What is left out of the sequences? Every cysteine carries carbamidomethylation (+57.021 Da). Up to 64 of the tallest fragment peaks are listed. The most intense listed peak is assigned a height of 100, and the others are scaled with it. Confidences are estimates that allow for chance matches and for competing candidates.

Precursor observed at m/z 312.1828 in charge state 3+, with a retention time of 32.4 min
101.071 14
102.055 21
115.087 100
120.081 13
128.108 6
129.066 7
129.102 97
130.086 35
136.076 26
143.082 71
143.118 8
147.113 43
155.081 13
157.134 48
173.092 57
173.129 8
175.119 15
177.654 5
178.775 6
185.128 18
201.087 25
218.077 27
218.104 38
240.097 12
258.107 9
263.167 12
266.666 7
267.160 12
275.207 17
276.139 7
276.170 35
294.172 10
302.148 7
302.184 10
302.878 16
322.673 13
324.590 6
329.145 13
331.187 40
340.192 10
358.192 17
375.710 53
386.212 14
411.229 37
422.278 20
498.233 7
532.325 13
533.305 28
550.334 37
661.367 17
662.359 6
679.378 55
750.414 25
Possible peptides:
  LAAEQFKK (confidence 99%)
Modifications: none
Elemental formula: C43H71N11O12
Theoretical neutral mass: 933.5284 Da
Error: -1.9 ppm
Cleavages seen: 7 of 7
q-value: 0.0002
Organism: Homo sapiens
Observed mass: 933.527 Da
Order taken from the database: none
Interpreted peaks: 101.071 (Q immonium), 102.055 (E immonium), 115.087 (internal AA-CO), 120.081 (F immonium), 129.102 (y1-H2O), 130.086 (y1-NH3), 143.082 (internal AA), 147.113 (y1), 157.134 (a2), 173.092 (internal AE-CO), 185.128 (b2), 201.087 (internal AE), 240.097 (internal EQ-H2O), 258.107 (internal EQ), 267.160 (y4-NH3^2+), 275.207 (y2), 276.170 (internal FK), 329.145 (internal AEQ), 331.187 (y5-H2O^2+), 340.192 (y5^2+), 375.710 (y6^2+), 411.229 (y7^2+), 422.278 (y3), 532.325 (y4-H2O), 533.305 (y4-NH3), 550.334 (y4), 661.367 (y5-H2O), 679.378 (y5), 750.414 (y6)

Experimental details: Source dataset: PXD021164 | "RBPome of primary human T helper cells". Taxonomy: Homo sapiens. Sample conditions: material: CD4+ T helper cells (TH0 culture); treatment: UV crosslinking; extract: oligo-dT RNA interactome capture eluate, RNase treated. Enzymatic digestion was performed using trypsin. Tandem mass spectra were obtained on Q Exactive HF by means of HCD fragmentation.